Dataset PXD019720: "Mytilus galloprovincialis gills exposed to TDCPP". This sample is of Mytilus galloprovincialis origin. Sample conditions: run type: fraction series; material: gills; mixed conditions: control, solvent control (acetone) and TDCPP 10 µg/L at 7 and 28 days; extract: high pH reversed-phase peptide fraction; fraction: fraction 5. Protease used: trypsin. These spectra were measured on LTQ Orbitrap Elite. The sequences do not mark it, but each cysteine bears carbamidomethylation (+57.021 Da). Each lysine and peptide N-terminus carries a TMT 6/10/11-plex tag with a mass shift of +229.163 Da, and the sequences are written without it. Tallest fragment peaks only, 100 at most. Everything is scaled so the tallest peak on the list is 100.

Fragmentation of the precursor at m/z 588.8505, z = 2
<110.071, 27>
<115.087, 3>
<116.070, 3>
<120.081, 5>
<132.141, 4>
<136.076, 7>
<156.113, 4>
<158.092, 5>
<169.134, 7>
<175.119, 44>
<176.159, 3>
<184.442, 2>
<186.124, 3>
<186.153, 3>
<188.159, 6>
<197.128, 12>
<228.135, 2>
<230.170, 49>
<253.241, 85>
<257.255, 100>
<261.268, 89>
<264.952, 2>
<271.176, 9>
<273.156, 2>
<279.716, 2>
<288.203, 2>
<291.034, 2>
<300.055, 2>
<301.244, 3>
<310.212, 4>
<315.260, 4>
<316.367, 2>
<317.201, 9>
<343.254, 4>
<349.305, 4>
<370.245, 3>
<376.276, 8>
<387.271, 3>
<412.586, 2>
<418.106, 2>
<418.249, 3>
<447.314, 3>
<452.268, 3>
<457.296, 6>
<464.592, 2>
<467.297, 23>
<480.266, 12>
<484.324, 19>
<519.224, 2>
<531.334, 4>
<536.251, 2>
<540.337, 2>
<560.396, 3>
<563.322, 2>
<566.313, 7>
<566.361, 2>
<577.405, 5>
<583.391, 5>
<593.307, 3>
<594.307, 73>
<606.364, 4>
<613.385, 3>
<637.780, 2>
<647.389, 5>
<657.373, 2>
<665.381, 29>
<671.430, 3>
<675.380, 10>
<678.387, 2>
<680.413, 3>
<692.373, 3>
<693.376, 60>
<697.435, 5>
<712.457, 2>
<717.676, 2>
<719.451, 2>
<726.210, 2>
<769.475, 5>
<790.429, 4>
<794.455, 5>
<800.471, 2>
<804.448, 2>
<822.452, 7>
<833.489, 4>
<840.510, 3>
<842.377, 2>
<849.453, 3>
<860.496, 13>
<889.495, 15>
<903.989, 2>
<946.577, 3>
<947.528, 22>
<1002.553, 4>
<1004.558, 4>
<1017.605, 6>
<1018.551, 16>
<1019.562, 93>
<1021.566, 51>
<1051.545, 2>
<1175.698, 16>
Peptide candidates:
1. SYNVPVIR - 99%
Modified residues: only the fixed ones
Theoretical neutral mass: 1175.6865 Da
Precursor mass error: -0.1 ppm
Backbone bonds with an ion: 7 of 7
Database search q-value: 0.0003
Protein's organism: Mytilus galloprovincialis
Residues the ladder does not order: none
Explained peaks:
| m/z | ion |
|---|---|
| 136.076 | immonium Y |
| 158.092 | y(1)-NH3 |
| 175.119 | y(1) |
| 230.170 | tag ion |
| 271.176 | y(2)-NH3 |
| 288.203 | y(2) |
| 310.212 | int. PVI |
| 317.201 | b(1) |
| 370.245 | y(3)-NH3 |
| 387.271 | y(3) |
| 452.268 | a(2) |
| 467.297 | y(4)-NH3 |
| 480.266 | b(2) |
| 484.324 | y(4) |
| 566.313 | a(3) |
| 566.361 | y(5)-NH3 |
| 583.391 | y(5) |
| 594.307 | b(3) |
| 665.381 | a(4) |
| 680.413 | y(6)-NH3 |
| 693.376 | b(4) |
| 697.435 | y(6) |
| 790.429 | b(5) |
| 860.496 | y(7) |
| 889.495 | b(6) |